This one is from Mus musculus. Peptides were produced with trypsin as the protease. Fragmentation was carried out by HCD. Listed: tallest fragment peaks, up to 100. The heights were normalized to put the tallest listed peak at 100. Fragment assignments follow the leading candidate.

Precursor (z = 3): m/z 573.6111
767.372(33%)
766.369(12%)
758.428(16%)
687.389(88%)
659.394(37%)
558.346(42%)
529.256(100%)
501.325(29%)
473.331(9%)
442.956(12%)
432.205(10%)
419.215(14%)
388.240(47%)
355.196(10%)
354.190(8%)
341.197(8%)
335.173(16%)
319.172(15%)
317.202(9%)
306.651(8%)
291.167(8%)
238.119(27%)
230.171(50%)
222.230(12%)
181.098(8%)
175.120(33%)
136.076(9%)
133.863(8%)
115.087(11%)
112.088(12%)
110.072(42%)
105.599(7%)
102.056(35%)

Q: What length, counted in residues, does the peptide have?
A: A total of 14 residues.

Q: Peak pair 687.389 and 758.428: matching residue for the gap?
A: They sit 71.039 apart, and that matches alanine (A) (residue mass 71.037).

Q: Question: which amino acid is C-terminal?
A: Arginine, i.e. R.

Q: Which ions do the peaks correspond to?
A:
175.120,y(1)
432.205,y(3)
529.256,y(4)
317.202,b(1)
388.240,b(2)
501.325,b(3)
558.346,b(4)
687.389,b(5)
758.428,b(6)
306.651,y(5)-H3PO4^2+
766.369,y(7)-H3PO4
473.331,a(3)
659.394,a(5)
102.056,imm(E)
112.088,imm(R-NH3)
230.171,intact tag

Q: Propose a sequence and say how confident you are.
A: {"(tmt)-SALGEAPPGT(ph)PPC(cam)R": 0.99}

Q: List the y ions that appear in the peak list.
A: y1, y3 and y4.